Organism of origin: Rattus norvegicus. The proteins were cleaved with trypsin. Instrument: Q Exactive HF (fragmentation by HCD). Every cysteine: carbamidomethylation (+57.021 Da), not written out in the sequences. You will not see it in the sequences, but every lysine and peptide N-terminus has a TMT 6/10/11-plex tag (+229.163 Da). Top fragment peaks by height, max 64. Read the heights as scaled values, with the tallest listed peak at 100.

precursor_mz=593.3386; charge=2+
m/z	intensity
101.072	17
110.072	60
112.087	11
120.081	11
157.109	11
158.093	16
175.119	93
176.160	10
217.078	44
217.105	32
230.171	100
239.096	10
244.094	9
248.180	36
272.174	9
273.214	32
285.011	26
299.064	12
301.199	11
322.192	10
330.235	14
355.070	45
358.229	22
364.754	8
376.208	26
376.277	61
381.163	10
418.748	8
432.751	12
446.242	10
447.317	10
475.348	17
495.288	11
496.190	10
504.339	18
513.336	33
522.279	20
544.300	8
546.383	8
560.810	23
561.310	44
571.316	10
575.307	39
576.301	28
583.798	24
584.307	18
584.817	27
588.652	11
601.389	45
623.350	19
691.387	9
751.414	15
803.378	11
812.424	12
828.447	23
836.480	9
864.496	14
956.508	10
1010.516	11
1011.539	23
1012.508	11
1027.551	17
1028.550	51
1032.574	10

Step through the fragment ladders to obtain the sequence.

At charge 2+, a precursor m/z of 593.3386 gives a neutral mass of 1184.663 Da.

y ions read from the C-terminal end; the starting point is water plus a proton (19.018):
y1 175.119: +156.101 = R
y2 322.192: +147.073 = F
y 691.387: +369.195 = a gap (residues unknown)
y 828.447: +137.060 = H
Subtracting the last y ion from MH+: 357.22 = Q with the terminal +229.16

Reading the b ions from the N-terminus, with a proton (1.007) as the start:
b1 358.229: +357.222 = Q with the terminal +229.16
b2 495.288: +137.059 = H
b3 623.350: +128.062 = Q
b4 751.414: +128.064 = Q
b5 864.496: +113.082 = L/I
Final b -> MH+ less water: 303.16 = a mass that would fit F + R

So the match is QHQQLFR, and its mass works out to 1184.662 Da. The ladders do not distinguish L from I.

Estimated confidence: confident, 98%
Fragment matches: immonium Q 101.072, immonium H 110.072, immonium R-NH3 112.087, immonium F 120.081, y1-H2O 157.109, y1-NH3 158.093, y1 175.119, intact tag 230.171, y2 322.192, a1 330.235, b1 358.229, b4++ 376.208, b5++ 432.751, b2 495.288, prec-NH3++ 584.817, b3 623.350, y5 691.387, b4 751.414, y6 828.447, b5 864.496, b6 1011.539